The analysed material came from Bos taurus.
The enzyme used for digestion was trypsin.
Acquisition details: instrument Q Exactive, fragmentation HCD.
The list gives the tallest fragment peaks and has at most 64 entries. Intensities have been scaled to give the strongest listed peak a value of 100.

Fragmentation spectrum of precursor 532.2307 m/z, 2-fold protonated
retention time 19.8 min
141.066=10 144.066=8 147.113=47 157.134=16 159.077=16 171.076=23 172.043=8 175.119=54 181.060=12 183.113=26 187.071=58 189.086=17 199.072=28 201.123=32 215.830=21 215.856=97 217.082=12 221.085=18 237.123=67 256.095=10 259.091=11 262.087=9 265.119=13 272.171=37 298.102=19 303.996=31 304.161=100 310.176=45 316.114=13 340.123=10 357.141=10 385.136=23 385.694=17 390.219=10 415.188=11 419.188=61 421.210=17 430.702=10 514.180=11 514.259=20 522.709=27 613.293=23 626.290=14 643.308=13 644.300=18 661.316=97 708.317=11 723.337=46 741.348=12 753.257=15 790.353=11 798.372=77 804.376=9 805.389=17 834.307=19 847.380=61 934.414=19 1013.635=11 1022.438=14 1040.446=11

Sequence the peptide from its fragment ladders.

The precursor ion (m/z 532.2307, charge 2+) has a neutral mass of 1062.447 Da.

y-ion series, C-terminus onward, starting at 19.018 (water plus a proton):
y1 175.119: +156.101 = R
y2 304.161: +129.042 = E
y3 419.188: +115.027 = D
y5 661.316: +242.128 = a gap (could be E + L/I, or K + N, in either order)
y6 790.353: +129.037 = E
y7 847.380: +57.027 = G
y8 934.414: +87.034 = S
Gap between the last y ion and the whole peptide (MH+): 129.04 = E

The steps fix ESGE(242.128 Da)DER, where a mass stands for residues that they leave open.

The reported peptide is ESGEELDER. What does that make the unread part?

Gap 242.128 -> EL (242.127)
The whole peptide comes to 1062.447 Da, against 1062.447 measured.

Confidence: near certain, 99%
Matched peaks:
ion	m/z
y1	175.119
y2	304.161
y3	419.188
y5	661.316
y6	790.353
y7	847.380
y8	934.414
b2	217.082
y4-H2O	514.259
y5-H2O	643.308
y7-H2O++	415.188
b2-H2O	199.072
b3-H2O	256.095
b4-H2O	385.136
b5-H2O	514.180
a2	189.086
internal GEE-H2O	298.102
internal GEE	316.114